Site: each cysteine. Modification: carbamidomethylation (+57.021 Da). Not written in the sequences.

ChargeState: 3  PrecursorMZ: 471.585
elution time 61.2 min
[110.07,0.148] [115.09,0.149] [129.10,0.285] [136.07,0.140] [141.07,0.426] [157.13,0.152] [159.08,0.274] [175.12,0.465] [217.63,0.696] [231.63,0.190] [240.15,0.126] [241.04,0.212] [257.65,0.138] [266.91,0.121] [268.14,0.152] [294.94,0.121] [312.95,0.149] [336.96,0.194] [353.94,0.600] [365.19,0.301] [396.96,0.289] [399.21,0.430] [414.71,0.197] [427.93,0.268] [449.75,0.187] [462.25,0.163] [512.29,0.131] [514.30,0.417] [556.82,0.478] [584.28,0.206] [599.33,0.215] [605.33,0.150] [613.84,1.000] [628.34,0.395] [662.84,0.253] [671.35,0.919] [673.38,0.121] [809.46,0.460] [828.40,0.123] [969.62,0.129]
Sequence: ADNFRPLSISHR (secure)
Monoisotopic mass: 1411.7320 Da
Cleavages seen: 8 of 11
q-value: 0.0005
Measured neutral mass: 1411.733 Da
Order not shown by the fragments: F4-R5, P6-L7, S10-H11
Explained peaks:
- y1, 175.12
- y3, 399.21
- y4, 512.29
- y5, 599.33
- y7, 809.46
- y9 2+, 556.82
- y10 2+, 613.84
- y11 2+, 671.35
- y10-NH3 2+, 605.33
- y11-NH3 2+, 662.84
- a2, 159.08
- imm. H, 110.07

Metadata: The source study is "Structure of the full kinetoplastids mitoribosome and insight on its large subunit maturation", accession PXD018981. The study covers Leishmania tarentolae and Trypanosoma cruzi cruzi. The sample was digested using trypsin. The mass spectrometer was Q Exactive.